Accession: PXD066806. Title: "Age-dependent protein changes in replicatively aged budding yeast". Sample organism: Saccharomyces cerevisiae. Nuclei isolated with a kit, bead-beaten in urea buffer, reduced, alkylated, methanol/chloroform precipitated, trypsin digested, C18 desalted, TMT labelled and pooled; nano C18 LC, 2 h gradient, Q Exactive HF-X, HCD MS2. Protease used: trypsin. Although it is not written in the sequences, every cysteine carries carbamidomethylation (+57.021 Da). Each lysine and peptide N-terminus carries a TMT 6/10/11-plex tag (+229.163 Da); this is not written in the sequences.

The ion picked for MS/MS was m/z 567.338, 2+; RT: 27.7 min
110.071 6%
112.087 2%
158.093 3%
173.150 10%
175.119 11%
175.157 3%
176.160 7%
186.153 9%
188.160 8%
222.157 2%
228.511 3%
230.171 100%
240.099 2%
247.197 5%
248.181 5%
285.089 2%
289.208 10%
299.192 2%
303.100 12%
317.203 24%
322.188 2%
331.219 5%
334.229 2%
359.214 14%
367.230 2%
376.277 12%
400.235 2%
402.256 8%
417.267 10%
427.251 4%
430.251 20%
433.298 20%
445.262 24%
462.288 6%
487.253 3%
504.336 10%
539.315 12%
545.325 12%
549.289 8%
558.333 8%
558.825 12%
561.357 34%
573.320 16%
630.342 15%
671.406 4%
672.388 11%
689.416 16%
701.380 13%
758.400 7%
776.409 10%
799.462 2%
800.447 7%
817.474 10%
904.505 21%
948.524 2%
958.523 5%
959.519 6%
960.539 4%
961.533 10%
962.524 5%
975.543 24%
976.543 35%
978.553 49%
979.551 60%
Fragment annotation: 376.277 (y1) | 433.298 (y2) | 504.336 (y3) | 561.357 (y4) | 689.416 (y5) | 817.474 (y6) | 317.203 (b1) | 445.262 (b2) | 573.320 (b3) | 630.342 (b4) | 701.380 (b5) | 758.400 (b6) | 672.388 (y5-NH3) | 800.447 (y6-NH3) | 427.251 (b2-H2O) | 289.208 (a1) | 417.267 (a2) | 545.325 (a3) | 558.333 (precursor-H2O²⁺) | 558.825 (precursor-NH3²⁺) | 230.171 (whole tag)
Top candidate: SQQGAGK (prob. 0.99)
Elemental formula: C42[13C]8H86N12[15N]2O15 | Calculated monoisotopic mass: 1132.6606 Da | Cleavages seen: 6 of 6 | Protein: H/ACA ribonucleoprotein complex subunit CBF5 (CBF5, P33322) | Location: 115-121 | Taxon: Saccharomyces cerevisiae